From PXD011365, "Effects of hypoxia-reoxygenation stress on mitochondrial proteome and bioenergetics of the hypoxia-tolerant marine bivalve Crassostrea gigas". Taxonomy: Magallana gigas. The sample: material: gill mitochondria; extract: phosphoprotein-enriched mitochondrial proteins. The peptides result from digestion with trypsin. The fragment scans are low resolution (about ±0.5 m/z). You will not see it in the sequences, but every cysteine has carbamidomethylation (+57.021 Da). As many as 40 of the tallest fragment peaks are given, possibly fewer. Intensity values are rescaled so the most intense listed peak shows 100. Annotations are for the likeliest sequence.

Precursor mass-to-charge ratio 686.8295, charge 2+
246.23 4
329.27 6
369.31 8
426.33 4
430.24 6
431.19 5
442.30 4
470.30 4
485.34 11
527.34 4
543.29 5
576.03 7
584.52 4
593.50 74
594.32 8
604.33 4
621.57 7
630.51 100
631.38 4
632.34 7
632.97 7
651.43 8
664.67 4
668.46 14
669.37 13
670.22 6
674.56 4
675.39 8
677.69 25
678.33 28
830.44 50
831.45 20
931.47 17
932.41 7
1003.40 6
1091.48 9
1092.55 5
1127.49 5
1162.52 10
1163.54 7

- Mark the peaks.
  y2+ 246.23
y5+ 604.33
y7+ 830.44
y8+ 931.47
y9+ 1091.48
y10+ 1162.52
y11++ 630.51
b4+ 442.30
b5+ 543.29
b10+ 1127.49
y4-H2O+ 485.34
p-H2O++ 677.69
y7+ M+1 831.45
y8+ M+1 932.41
y9+ M+1 1092.55
y10+ M+1 1163.54

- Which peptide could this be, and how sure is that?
  IPACTPETQEAR
Estimated probability: 99%